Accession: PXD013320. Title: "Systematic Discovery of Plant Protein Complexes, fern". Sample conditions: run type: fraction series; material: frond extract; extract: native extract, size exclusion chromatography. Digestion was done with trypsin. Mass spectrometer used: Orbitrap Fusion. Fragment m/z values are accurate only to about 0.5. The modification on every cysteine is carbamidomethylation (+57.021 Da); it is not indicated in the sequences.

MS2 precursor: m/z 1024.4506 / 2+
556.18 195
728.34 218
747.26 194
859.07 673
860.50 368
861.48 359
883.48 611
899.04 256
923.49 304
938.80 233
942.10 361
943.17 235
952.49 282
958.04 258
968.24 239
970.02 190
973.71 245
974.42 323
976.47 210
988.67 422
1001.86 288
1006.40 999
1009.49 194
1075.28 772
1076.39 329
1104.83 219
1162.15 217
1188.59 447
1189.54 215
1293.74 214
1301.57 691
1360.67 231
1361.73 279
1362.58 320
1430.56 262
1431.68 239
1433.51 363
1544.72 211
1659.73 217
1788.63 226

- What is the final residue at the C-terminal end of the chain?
  Arginine, i.e. R.

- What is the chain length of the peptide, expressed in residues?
  The peptide has 17 residues.

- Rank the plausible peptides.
  YPEDIELLTDMGMDSYR (99%)

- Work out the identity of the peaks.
  y6 (728.34) | y7 (859.07) | y8 (974.42) | y9 (1075.28) | y10 (1188.59) | y11 (1301.57) | y12 (1430.56) | b6 (747.26) | b7 (860.50) | b8 (973.71) | y9 13C (1076.39) | y12 13C (1431.68)

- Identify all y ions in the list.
  y6, y7, y8, y9, y10, y11 and y12.

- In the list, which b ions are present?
  b6, b7 and b8.